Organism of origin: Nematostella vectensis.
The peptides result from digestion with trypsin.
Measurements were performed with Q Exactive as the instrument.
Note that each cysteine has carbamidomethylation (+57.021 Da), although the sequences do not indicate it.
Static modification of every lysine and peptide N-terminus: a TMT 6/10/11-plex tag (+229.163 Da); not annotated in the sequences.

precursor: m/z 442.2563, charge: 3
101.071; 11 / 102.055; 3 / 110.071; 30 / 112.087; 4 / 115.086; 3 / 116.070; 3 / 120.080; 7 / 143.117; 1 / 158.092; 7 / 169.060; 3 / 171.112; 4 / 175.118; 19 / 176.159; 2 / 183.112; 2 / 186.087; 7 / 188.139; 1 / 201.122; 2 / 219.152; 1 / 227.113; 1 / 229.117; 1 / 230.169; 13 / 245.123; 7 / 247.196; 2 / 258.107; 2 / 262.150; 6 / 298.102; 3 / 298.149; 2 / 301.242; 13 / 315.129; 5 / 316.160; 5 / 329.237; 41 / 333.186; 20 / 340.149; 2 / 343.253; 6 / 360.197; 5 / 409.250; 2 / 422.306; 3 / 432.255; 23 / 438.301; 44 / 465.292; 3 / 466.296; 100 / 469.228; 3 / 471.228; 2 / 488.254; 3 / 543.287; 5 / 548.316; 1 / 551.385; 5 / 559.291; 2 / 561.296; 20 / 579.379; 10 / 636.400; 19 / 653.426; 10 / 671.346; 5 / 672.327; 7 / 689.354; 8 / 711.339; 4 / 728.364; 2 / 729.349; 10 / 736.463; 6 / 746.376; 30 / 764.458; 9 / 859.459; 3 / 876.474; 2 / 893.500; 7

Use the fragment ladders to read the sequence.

The uncharged mass of the precursor at m/z 442.2563 (3+) is 1323.747 Da.

We read the y series from the C-terminus, starting from water plus a proton (19.018):
y1 175.118: +156.100 = R
y2 262.150: +87.032 = S
y3 333.186: +71.036 = A
y4 432.255: +99.069 = V
y5 561.296: +129.041 = E
y6 689.354: +128.058 = Q
y7 746.376: +57.022 = G
y8 859.459: +113.083 = L/I
The last y ion falls 465.30 short of MH+, which corresponds to a gap consistent with H + V, after taking off the terminal +229.16

For the b series, read from the N-terminus and start from a proton (1.007):
b1 329.237: +328.230 = V with the terminal +229.16
b2 466.296: +137.059 = H
b3 579.379: +113.083 = L/I
b4 636.400: +57.021 = G
b5 764.458: +128.058 = Q
b6 893.500: +129.042 = E

The assignment is VHLGQEVASR, and calculation gives its mass as 1323.746 Da. Caveat: nothing in these steps tells L from I.

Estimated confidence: high, 99%
Fragment assignments:
mz,ion
101.07,immonium Q
102.06,immonium E
110.07,immonium H
112.09,immonium R-NH3
143.12,internal-LG-CO
158.09,y1-NH3+
171.11,internal-LG
175.12,y1+
186.09,internal-GQ
201.12,internal-EV-CO
229.12,internal-EV
230.17,intact tag
245.12,y2-NH3+
258.11,internal-QE
262.15,y2+
301.24,a1+
315.13,internal-GQE
316.16,y3-NH3+
329.24,b1+
333.19,y3+
432.26,y4+
438.30,a2+
466.30,b2+
543.29,y5-H2O+
551.39,a3+
561.30,y5+
579.38,b3+
636.40,b4+
671.35,y6-H2O+
672.33,y6-NH3+
689.35,y6+
728.36,y7-H2O+
729.35,y7-NH3+
736.46,a5+
746.38,y7+
764.46,b5+
859.46,y8+
876.47,b6-NH3+
893.50,b6+